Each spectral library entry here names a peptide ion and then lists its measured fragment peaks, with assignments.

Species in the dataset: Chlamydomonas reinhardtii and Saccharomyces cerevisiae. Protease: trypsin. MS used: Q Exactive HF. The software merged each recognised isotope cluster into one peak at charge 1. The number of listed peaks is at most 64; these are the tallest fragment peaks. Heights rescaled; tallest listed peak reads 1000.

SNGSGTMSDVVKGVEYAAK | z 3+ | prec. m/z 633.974
    picco 1900.144 int. 730
    picco 1698.852 int. 141 "y17+"
    picco 1683.828 int. 143
    picco 1554.799 int. 280 "y15+"
    picco 1396.728 int. 156 "y13+"
    picco 1325.649 int. 182
    picco 964.556 int. 135 "y9+"
    picco 950.442 int. 325
    picco 909.431 int. 167
    picco 867.434 int. 145
    picco 866.431 int. 140
    picco 865.481 int. 137 "y8+"
    picco 851.365 int. 1000
    picco 846.455 int. 278
    picco 821.407 int. 184 "y16++"
    picco 818.447 int. 233
    picco 780.338 int. 444
    picco 768.370 int. 135
    picco 765.359 int. 253
    picco 762.394 int. 130
    picco 737.388 int. 283 "y7+"
    picco 721.360 int. 199
    picco 689.371 int. 113
    picco 687.350 int. 267
    picco 667.351 int. 238
    picco 616.322 int. 216
    picco 592.264 int. 302
    picco 520.280 int. 113
    picco 485.286 int. 275
    picco 449.798 int. 133
    picco 436.199 int. 112
    picco 397.187 int. 121
    picco 386.214 int. 207
    picco 316.129 int. 231
    picco 298.120 int. 237
    picco 288.134 int. 207
    picco 276.136 int. 191
    picco 259.106 int. 113 "b3+"
    picco 244.167 int. 211
    picco 242.151 int. 170
    picco 228.099 int. 114
    picco 218.151 int. 152 "y2+"
    picco 215.139 int. 281
    picco 213.161 int. 118
    picco 212.042 int. 139
    picco 210.026 int. 776
    picco 203.122 int. 296
    picco 202.083 int. 246 "b2+"
    picco 201.124 int. 463 "y2-NH3+"
    picco 199.182 int. 127
    picco 187.144 int. 609
    picco 185.165 int. 207
    picco 185.130 int. 155
    picco 185.057 int. 126 "b2-NH3+"
    picco 178.053 int. 336
    picco 175.119 int. 526
    picco 173.129 int. 265
    picco 165.104 int. 183
    picco 160.043 int. 120
    picco 157.062 int. 186
    picco 147.113 int. 450 "y1+"
    picco 140.107 int. 130
    picco 136.076 int. 319 "imm(Y)"
    picco 134.993 int. 367
Estimated probability: 99%

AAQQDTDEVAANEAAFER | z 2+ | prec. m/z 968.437
    picco 1665.745 int. 72 "y15+"
    picco 1648.706 int. 65 "y15-NH3+"
    picco 1537.676 int. 373 "y14+"
    picco 1422.648 int. 282 "y13+"
    picco 1321.597 int. 288 "y12+"
    picco 1281.628 int. 25
    picco 1259.546 int. 30
    picco 1206.573 int. 269 "y11+"
    picco 1189.568 int. 42
    picco 1101.595 int. 43
    picco 1091.599 int. 139
    picco 1083.693 int. 122
    picco 1077.534 int. 392 "y10+"
    picco 978.465 int. 1000 "y9+"
    picco 958.419 int. 45 "b9+"
    picco 956.623 int. 42
    picco 907.428 int. 459 "y8+"
    picco 888.885 int. 27 "y16-NH3++"
    picco 888.397 int. 62 "y16-H2O++"
    picco 859.322 int. 28
    picco 847.462 int. 28
    picco 836.388 int. 257 "y7+"
    picco 831.457 int. 50
    picco 795.415 int. 381
    picco 785.386 int. 26
    picco 722.344 int. 69 "y6+"
    picco 690.374 int. 37
    picco 670.804 int. 32
    picco 593.301 int. 157 "y5+"
    picco 586.328 int. 30
    picco 571.201 int. 47
    picco 567.774 int. 46
    picco 553.188 int. 45
    picco 522.267 int. 127 "y4+"
    picco 514.225 int. 26 "b5+"
    picco 485.281 int. 29
    picco 456.173 int. 41
    picco 451.230 int. 113 "y3+"
    picco 399.198 int. 48 "b4+"
    picco 372.151 int. 41 "int QQD"
    picco 355.125 int. 51
    picco 304.200 int. 40
    picco 272.171 int. 54
    picco 271.139 int. 126 "b3+"
    picco 257.125 int. 122 "int QQ"
    picco 240.099 int. 50
    picco 233.165 int. 25
    picco 226.156 int. 29
    picco 224.924 int. 95
    picco 216.098 int. 25
    picco 212.042 int. 25
    picco 210.025 int. 183
    picco 201.124 int. 33
    picco 200.103 int. 34 "int AQ"
    picco 178.054 int. 186
    picco 176.021 int. 37
    picco 175.119 int. 149 "y1+"
    picco 173.129 int. 26
    picco 153.004 int. 32
    picco 147.113 int. 62
    picco 146.093 int. 31
    picco 143.082 int. 68 "b2+"
    picco 143.071 int. 27
    picco 134.993 int. 55
Estimated probability: 99%